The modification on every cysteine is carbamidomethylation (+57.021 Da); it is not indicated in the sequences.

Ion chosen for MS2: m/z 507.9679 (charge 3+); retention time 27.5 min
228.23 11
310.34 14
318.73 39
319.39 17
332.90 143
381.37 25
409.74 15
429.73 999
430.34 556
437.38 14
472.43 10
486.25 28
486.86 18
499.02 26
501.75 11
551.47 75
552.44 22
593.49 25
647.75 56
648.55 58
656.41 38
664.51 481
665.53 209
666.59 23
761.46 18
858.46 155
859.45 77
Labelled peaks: [(228.23, "b2"), (332.90, "b6²⁺"), (429.73, "y8²⁺"), (486.25, "y9²⁺"), (551.47, "b5"), (552.44, "b5 iso1"), (664.51, "b6"), (665.53, "b6 iso1"), (761.46, "y7"), (858.46, "y8"), (859.45, "y8 iso1")]
Putative peptide: VKPLLIPGGEIEEK
Conf.: 90%
Monoisotopic mass: 1520.8814 Da; Explained intensity: 70%; Precursor neutral mass: 1520.882 Da; Order taken from the database: V1-K2, P3-L5, G8-K14

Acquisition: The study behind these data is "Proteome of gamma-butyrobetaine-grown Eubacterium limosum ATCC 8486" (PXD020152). Material from Eubacterium limosum was analysed. Experimental condition: strain: ATCC 8486; genome: CP019962.1; material: cells; treatment: gamma-butyrobetaine as growth substrate; dose: 50 mM; medium: defined anaerobic low salt medium. Digestion protease: trypsin. The data come from Orbitrap Fusion. Fragment masses are of low resolution, good to about 0.5 m/z.